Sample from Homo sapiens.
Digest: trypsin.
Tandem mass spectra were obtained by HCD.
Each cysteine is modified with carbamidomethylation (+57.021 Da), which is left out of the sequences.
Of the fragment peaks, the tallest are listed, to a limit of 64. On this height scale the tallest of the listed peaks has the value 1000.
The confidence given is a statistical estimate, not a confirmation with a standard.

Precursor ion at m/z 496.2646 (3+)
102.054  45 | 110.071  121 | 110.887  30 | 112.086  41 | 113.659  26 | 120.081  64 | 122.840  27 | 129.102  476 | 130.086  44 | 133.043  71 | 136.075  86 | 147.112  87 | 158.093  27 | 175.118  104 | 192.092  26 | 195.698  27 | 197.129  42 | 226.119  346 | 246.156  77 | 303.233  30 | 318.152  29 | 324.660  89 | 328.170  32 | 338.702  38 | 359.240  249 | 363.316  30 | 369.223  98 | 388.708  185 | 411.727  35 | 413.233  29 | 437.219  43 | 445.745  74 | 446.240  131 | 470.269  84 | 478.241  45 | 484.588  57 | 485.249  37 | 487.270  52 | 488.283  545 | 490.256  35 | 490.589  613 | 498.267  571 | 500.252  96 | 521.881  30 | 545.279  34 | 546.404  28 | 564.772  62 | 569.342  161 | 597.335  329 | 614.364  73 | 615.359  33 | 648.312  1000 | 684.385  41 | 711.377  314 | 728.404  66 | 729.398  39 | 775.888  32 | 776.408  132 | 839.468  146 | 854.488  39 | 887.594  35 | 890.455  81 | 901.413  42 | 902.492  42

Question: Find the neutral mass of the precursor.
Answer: The m/z less the proton mass (1.00728), all multiplied by 3, is 1485.772 Da.

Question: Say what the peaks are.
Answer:
y1 +R	175.118
y2 +A	246.156
y3 +I	359.240
y4 +E	488.283
y5 +C	648.312
y5 2+	324.660
y6 +K	776.408
y6 2+	388.708
y7 +N	890.455
b3 +(ac)-RGL	369.223
b4 +E	498.267
b5 +V	597.335
b6 +N	711.377
b7 +K	839.468
b8 2+ +C	500.252
b9 2+ +E	564.772
y1-NH3	158.093
y4-H2O	470.269
y7-NH3 2+	437.219
b7-NH3 2+	411.727
a5	569.342
precursor-H2O 3+	490.256
precursor-NH3 3+	490.589
immonium E	102.054
immonium R-NH3	112.086
immonium C(cam)	133.043

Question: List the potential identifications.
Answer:
* (ac)-RGLEVNKCEIAR | 99%

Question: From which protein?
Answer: Coronin-1A (CORO1A, P31146), residues 325 to 336.

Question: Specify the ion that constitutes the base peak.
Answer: The signal at m/z 648.312 corresponds to y5, namely the last 5 residues (CEIAR), charge 1+.